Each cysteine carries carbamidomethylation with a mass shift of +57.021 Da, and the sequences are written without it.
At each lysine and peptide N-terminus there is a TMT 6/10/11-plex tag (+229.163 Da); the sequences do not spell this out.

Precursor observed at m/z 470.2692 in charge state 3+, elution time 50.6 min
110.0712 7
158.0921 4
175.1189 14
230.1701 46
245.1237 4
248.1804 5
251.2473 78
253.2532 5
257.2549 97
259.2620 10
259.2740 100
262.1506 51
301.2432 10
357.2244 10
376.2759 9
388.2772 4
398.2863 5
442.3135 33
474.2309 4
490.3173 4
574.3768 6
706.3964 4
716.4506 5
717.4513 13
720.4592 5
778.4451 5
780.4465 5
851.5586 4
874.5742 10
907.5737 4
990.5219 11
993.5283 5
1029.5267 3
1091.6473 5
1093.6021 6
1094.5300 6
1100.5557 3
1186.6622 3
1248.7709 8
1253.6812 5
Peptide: KNSFPDSR
Assignment confidence: probable, 90%
Modified residues: only the fixed ones | Elemental formula: C56[13C]8H103N15[15N]2O18 | Monoisotopic mass: 1407.7876 Da | Matched intensity: 20% | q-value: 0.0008 | Order not fixed by the main ion series: K1-F4, P5-D6
Assigned peaks: {"262.1506": "y2", "230.1701": "intact tag", "175.1189": "y1", "158.0921": "y1-NH3", "245.1237": "y2-NH3", "474.2309": "y4"}

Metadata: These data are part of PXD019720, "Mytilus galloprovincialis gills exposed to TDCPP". Sample origin: Mytilus galloprovincialis. Conditions of this sample: run type: fraction series; material: gills; mixed conditions: control, solvent control (acetone) and TDCPP 10 µg/L at 7 and 28 days; extract: high pH reversed-phase peptide fraction; fraction: fraction 6. Digestion was done with trypsin. Spectra from LTQ Orbitrap Elite.